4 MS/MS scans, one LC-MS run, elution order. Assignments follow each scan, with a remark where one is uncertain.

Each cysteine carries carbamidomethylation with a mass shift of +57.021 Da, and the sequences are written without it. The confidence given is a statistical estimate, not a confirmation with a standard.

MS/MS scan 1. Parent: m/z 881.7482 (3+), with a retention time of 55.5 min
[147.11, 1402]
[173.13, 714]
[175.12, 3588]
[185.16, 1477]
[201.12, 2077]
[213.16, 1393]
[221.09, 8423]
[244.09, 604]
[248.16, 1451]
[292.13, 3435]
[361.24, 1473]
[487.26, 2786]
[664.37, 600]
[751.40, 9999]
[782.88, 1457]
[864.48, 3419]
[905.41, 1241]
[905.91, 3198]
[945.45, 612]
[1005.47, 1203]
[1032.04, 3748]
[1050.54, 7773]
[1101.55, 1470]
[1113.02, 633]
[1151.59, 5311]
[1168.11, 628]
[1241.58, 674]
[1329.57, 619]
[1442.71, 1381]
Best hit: YGAQDVSIHDN(deam)GAYTGEISTAMLTK, 95%
Mass error: +2.2 ppm; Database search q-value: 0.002
Assignments: 751.40 is y7, 221.09 is b2, 1050.54 is y10, 1151.59 is y11, 292.13 is b3, 864.48 is y8, 201.12 is int SI, 361.24 is y3, 248.16 is y2, 147.11 is y1, 1442.71 is y14, 905.41 is y17++, 1005.47 is y19++, 173.13 is int SI-CO, 1329.57 is b13, 244.09 is int QD, 664.37 is y6

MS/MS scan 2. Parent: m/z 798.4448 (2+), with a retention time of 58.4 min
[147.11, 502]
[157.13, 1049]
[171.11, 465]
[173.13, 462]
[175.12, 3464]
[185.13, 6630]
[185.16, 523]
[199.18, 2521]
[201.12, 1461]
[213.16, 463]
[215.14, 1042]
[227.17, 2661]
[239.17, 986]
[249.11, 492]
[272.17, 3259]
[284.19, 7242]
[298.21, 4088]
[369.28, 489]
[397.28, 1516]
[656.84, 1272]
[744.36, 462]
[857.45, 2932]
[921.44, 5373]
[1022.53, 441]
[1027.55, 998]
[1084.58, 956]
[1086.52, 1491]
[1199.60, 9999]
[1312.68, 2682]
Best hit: IAVLN(deam)GGILQ(deam)QAGSPR, 50% or IAVLN(deam)GGILQQ(deam)AGSPR, 50%
The peaks do not settle the modification site.
Assignments for the leading candidate: 1199.60 is y12, 284.19 is b3, 185.13 is b2, 175.12 is y1, 272.17 is y2, 857.45 is y8, 1312.68 is y13, 227.17 is int IL, 199.18 is int IL-CO, 397.28 is b4, 656.84 is y13++, 157.13 is a2, 1027.55 is y10, 1084.58 is y11, 185.16 is int VL-CO, 369.28 is a4, 171.11 is int AV, 213.16 is int VL, 744.36 is y7

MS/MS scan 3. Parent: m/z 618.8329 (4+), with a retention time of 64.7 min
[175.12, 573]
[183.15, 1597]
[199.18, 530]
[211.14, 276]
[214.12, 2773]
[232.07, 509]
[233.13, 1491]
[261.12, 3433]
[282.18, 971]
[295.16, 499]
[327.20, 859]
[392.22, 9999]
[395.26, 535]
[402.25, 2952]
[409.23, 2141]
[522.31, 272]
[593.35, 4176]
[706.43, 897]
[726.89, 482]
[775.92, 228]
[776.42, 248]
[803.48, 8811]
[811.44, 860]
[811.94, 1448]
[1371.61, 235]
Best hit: VNIIGEHTDYN(deam)GGLALPIALPHR with an M+1 precursor, 90%
Assignments: 803.48 is y7, 593.35 is y5, 402.25 is y7++, 214.12 is b2, 409.23 is y3, 183.15 is int LP-CO, 282.18 is int ALP, 706.43 is y6, 327.20 is b3, 175.12 is y1, 395.26 is int LALP, 211.14 is int LP, 522.31 is y4, 1371.61 is b13

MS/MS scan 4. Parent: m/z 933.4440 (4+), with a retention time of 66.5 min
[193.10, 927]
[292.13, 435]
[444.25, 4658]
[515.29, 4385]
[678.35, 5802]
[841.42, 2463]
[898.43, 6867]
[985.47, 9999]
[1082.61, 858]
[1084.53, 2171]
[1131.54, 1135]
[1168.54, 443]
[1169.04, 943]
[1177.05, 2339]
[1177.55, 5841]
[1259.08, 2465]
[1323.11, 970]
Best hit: EAGFTHVELM(ox)PVAEHPFGGSWGYQVSGYYAPTAR with an M+3 precursor, 40% or EAGFTHVELMP(ox)VAEHPFGGSWGYQVSGYYAPTAR with an M+3 precursor, 10% or EAGFTHVELMPVAEHP(ox)FGGSWGYQVSGYYAPTAR with an M+3 precursor, 10% or other, 40%
The peaks do not settle the modification site.
Assignments for the leading candidate: 985.47 is y9, 898.43 is y8, 678.35 is y6, 444.25 is y4, 515.29 is y5, 841.42 is y7, 1084.53 is y10, 292.13 is int YQ

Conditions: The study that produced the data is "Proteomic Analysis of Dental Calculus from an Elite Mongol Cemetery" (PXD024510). The sample: organism: Homo sapiens; material: dental calculus (archaeological); extract: SP3 protein extraction, trypsin digest. The protease used was trypsin. The data come from Q Exactive.